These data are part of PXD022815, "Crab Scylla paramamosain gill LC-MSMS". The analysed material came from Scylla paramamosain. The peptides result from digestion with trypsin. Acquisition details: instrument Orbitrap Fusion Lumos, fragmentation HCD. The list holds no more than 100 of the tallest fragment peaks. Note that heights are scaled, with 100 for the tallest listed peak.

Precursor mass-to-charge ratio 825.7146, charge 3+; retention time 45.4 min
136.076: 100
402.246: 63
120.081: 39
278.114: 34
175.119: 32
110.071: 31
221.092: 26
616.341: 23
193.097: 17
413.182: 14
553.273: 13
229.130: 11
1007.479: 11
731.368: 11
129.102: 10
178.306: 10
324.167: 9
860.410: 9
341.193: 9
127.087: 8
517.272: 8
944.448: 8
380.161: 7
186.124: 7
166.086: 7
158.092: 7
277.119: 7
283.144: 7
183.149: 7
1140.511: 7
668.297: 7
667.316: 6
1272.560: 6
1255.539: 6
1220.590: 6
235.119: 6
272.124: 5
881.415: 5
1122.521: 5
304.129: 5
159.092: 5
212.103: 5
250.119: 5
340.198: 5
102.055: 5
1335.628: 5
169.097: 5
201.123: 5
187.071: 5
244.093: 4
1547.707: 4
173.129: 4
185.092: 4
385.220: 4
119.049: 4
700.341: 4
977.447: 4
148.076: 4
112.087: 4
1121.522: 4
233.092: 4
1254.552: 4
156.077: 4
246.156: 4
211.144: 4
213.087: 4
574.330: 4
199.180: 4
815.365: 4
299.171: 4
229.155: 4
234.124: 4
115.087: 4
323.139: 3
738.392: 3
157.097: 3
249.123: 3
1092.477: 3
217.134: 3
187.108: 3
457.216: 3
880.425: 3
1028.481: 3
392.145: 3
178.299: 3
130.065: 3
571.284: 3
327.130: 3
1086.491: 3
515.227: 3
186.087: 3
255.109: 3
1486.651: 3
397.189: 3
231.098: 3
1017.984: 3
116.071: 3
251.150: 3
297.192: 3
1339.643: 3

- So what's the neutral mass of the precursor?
  Applying (m/z − 1.00728) × 3 yields 2474.122 Da.

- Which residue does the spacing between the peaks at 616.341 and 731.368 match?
  Measured gap 115.027 versus residue mass 115.027: a match to aspartate (D).

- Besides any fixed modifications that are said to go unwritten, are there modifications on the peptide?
  Yes, modified as follows: deamidation on N11.

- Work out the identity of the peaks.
  175.119 is y1 +R; 246.156 is y2 +A; 402.246 is y4 +GV; 517.272 is y5 +D; 616.341 is y6 +V; 731.368 is y7 +D; 860.410 is y8 +E; 1007.479 is y9 +F; 1121.522 is y10 +N; 1220.590 is y11 +V; 1335.628 is y12 +N(deam); 1547.707 is y14 +PD; 944.448 is y17²⁺ +PSR; 1017.984 is y18²⁺ +F; 221.092 is b2 +YG; 278.114 is b3 +G; 1140.511 is b10; 1255.539 is b11 +N(deam); 158.092 is y1-NH3; 229.130 is y2-NH3; 385.220 is y4-NH3; 193.097 is a2; 250.119 is a3; 129.102 is internal GV-CO; 157.097 is internal GV; 185.092 is internal PS; 213.087 is internal PD; 249.123 is internal FE-CO; 272.124 is internal VDG; 277.119 is internal FE; 341.193 is internal PSR; 392.145 is internal FED; 553.273 is internal PSRPD; 668.297 is internal PSRPDN(deam); 102.055 is Imm-E; 112.087 is Imm-R-NH3; 120.081 is Imm-F; 136.076 is Imm-Y; 1122.521 is y10 iso1

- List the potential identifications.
  1) YGGYFPSRPDN(deam)VNFEDVDGVAR, 98%